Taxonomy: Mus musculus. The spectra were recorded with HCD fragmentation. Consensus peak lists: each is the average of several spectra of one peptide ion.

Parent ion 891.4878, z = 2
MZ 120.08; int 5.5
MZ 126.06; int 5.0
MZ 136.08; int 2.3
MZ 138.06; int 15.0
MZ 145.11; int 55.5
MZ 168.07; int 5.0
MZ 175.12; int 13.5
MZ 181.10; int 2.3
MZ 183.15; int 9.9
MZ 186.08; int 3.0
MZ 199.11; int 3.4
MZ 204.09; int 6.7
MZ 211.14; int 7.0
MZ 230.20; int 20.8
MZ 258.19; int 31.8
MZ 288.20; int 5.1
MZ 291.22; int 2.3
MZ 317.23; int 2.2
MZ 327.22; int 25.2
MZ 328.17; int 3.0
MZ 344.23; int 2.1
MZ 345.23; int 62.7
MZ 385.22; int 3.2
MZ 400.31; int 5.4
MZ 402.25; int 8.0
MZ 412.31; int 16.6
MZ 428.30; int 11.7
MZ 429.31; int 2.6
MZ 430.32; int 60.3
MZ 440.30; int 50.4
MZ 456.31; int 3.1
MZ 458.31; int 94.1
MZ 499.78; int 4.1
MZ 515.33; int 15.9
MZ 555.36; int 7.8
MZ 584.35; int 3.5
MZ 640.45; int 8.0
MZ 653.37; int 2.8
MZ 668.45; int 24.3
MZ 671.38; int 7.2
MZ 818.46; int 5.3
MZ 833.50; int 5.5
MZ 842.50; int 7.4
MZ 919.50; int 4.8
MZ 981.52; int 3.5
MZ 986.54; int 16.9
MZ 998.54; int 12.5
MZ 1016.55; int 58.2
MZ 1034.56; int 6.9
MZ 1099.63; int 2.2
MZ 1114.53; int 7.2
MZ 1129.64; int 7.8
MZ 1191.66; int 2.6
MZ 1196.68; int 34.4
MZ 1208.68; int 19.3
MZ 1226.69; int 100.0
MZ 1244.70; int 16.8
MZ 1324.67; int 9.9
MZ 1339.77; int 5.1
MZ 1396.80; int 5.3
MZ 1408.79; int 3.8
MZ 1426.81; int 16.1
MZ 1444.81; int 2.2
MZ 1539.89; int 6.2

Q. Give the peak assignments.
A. [(175.12, "y1 +R"), (288.20, "y2 +L"), (402.25, "y3 +N"), (515.33, "y4 +L"), (1114.53, "y9"), (1324.67, "y11 +PL"), (258.19, "b1 +(itraq4)-I"), (345.23, "b2 +S"), (458.31, "b3 +L"), (555.36, "b4 +P"), (668.45, "b5 +L"), (385.22, "y3-17"), (584.35, "y5-98"), (671.38, "y6-98"), (818.46, "y7-98"), (919.50, "y8-98"), (1016.55, "y9-98"), (1129.64, "y10-98"), (1226.69, "y11-98"), (1339.77, "y12-98"), (1426.81, "y13-98"), (327.22, "b2-18"), (440.30, "b3-18"), (1396.80, "b12-98"), (230.20, "a1"), (317.23, "a2"), (430.32, "a3"), (640.45, "a5"), (842.50, "prec-98(2+)"), (181.10, "internal PT-18"), (183.15, "internal LP-28"), (199.11, "internal PT"), (211.14, "internal LP"), (120.08, "Imm-F"), (145.11, "tag ion")]

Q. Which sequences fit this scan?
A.
  (itraq4)-ISLPLPTFSS(ph)LNLR (0.85)
  (itraq4)-ISLPLPTFS(ph)SLNLR (0.15)

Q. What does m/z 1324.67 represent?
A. m/z 1324.67 represents y11, namely the last 11 residues (PLPTFSSLNLR), charge 1+.